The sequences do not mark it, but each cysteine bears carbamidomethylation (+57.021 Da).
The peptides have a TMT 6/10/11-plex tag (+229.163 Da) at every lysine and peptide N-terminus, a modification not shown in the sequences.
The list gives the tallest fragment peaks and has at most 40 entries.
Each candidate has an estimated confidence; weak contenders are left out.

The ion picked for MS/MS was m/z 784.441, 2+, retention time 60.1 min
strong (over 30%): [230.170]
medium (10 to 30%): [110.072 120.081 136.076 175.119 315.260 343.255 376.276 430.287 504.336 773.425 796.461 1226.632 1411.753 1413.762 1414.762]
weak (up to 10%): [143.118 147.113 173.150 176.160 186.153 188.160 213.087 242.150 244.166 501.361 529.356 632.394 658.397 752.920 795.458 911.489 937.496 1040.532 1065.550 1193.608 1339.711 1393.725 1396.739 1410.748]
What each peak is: y1 376.276; y2 504.336; y3 632.394; y4 795.458; b1 343.255; b2 430.287; b3 529.356; b4 658.397; b5 773.425; a1 315.260; a3 501.361; imm(Y) 136.076; tag ion 230.170
Suggested sequence: LSVEDYQQK
Match probability: 99%
Modified residues: only the fixed ones
Chemical formula: C64[13C]8H116N14[15N]2O22
Monoisotopic mass: 1566.8659 Da
Backbone bonds with an ion: 8 of 8
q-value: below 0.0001
Protein: Adenylyltransferase and sulfurtransferase MOCS3 (Mocs3, Q9VLJ8)
Organism: Drosophila melanogaster
Precursor neutral mass: 1566.867 Da
Order not shown by the fragments: none

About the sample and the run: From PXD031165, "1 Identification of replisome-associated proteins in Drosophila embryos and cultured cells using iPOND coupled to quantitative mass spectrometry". Derived from Drosophila melanogaster. Sample details: extract: iPOND streptavidin pull-down of EdU-labelled nascent chromatin; multiplexed conditions: EdU pulse and thymidine chase replicates. enzyme=trypsin. Fragmentation type: HCD.